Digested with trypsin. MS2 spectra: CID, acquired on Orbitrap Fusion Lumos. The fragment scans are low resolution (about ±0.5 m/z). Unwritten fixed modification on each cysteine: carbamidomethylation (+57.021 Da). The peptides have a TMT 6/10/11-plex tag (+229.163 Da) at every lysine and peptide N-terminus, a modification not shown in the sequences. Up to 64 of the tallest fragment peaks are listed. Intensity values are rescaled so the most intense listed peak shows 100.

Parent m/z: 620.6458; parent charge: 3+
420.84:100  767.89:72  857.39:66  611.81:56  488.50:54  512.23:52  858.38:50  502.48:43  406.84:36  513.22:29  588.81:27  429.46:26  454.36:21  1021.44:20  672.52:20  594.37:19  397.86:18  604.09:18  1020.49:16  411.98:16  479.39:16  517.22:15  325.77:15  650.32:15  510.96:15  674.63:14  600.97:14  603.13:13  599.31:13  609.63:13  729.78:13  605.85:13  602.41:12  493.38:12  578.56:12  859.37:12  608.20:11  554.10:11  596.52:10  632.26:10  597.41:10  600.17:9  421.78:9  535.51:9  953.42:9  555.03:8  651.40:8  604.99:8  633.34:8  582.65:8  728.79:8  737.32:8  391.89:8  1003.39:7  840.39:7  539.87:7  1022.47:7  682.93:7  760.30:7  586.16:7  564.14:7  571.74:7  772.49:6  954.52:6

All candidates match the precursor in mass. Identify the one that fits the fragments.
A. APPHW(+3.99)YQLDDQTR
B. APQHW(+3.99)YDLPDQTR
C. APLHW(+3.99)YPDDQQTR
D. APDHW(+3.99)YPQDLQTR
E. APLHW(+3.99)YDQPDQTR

It's D: APDHW(+3.99)YPQDLQTR. The counts of b and y ions that match are 6 for A, 4 for B, 6 for C, 19 for D and 6 for E.

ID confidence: fairly confident, 90%
Interpreted peaks: 325.77 -> b4^2 | 420.84 -> b5^2 | 429.46 -> y7^2 | 488.50 -> y11^3 | 493.38 -> b6-18^2 | 502.48 -> b6^2 | 510.96 -> y8^2 | 517.22 -> y4 | 605.85 -> y9^2 or b8-18^2 | 632.26 -> y5 | 650.32 -> b4 | 651.40 -> b4 iso1 | 672.52 -> b9^2 | 728.79 -> b10^2 | 760.30 -> y6 | 840.39 -> b5 | 857.39 -> y7 | 1003.39 -> b6 | 1020.49 -> y8